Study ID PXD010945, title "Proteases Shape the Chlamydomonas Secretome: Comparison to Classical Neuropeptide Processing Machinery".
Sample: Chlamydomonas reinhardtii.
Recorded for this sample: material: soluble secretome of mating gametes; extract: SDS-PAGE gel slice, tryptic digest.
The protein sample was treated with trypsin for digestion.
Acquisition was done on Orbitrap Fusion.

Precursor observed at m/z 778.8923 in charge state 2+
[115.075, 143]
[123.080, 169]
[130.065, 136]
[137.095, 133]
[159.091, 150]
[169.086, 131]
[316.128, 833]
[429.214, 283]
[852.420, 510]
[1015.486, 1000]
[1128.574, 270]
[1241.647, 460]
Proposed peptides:
  WELIYSSVEQFR, 90%
Modified residues: none
Monoisotopic mass: 1555.7671 Da
Precursor error: +1.9 ppm
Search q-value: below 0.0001
From protein: Plastid lipid-associated protein/fibrillin conserved domain-containing protein (CHLRE_03g197650v5, A0A2K3DYR0)
Organism: Chlamydomonas reinhardtii
Interpreted peaks: 159.09 imm. W | 316.13 b2 | 429.21 b3 | 852.42 y7 | 1015.49 y8 | 1128.57 y9 | 1241.65 y10